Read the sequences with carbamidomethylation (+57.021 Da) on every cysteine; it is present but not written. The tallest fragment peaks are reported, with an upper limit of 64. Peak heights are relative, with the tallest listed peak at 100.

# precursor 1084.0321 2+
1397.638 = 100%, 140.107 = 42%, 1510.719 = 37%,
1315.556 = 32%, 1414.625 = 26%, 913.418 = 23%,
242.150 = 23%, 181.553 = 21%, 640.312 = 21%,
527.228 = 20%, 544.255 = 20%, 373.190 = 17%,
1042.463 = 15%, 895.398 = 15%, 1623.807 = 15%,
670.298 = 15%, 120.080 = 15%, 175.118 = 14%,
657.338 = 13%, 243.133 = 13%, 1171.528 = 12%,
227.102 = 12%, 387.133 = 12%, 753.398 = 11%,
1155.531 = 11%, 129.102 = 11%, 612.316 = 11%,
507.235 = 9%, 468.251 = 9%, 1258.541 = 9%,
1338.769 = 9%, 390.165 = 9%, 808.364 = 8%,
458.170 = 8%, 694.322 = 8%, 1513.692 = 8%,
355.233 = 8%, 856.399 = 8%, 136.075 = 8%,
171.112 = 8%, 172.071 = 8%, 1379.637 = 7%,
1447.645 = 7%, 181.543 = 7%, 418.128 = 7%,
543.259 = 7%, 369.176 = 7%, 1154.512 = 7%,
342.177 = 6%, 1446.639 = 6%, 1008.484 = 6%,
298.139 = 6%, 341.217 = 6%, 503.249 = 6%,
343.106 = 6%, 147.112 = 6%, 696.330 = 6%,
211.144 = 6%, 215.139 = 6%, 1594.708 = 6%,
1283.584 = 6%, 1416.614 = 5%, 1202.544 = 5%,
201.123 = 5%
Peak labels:
m/z 147.112: y1
m/z 694.322: y5
m/z 808.364: y6
m/z 895.398: y7
m/z 1008.484: y8
m/z 1397.638: y11
m/z 1510.719: y12
m/z 1623.807: y13
m/z 172.071: b2
m/z 544.255: b5
m/z 657.338: b6
m/z 129.102: y1-H2O
m/z 390.165: y3-NH3
m/z 1154.512: y9-NH3
m/z 1379.637: y11-H2O
m/z 343.106: b4-NH3
m/z 527.228: b5-NH3
m/z 640.312: b6-NH3
m/z 753.398: b7-NH3
m/z 201.123: int(LS)
m/z 211.144: int(LP)
m/z 227.102: int(PE)
m/z 242.150: int(GK(+56.03))
m/z 355.233: int(GK(+56.03)I)
m/z 373.190: int(MGK(+56.03))
m/z 503.249: int(LPEY)
m/z 136.075: Imm-Y
Top hit: GNMGK(+56.03)ILPEYLSNWTMEK
Estimated probability: 90%
Elemental formula: C97H151N23O29S2; Calculated monoisotopic mass: 2166.0489 Da; Mass error: +0.3 ppm; Matched intensity: 49%; From protein: Apoptosis-inducing factor 1, mitochondrial (AIFM1, O95831); Location: 338-355; Protein's organism: Homo sapiens; Observed mass: 2166.050 Da

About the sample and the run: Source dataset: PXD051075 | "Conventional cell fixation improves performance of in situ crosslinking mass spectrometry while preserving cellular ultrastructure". Species listed for the study: Escherichia coli and Homo sapiens. The peptides result from digestion with trypsin. Spectra were acquired by HCD fragmentation; the instrument was Orbitrap Eclipse.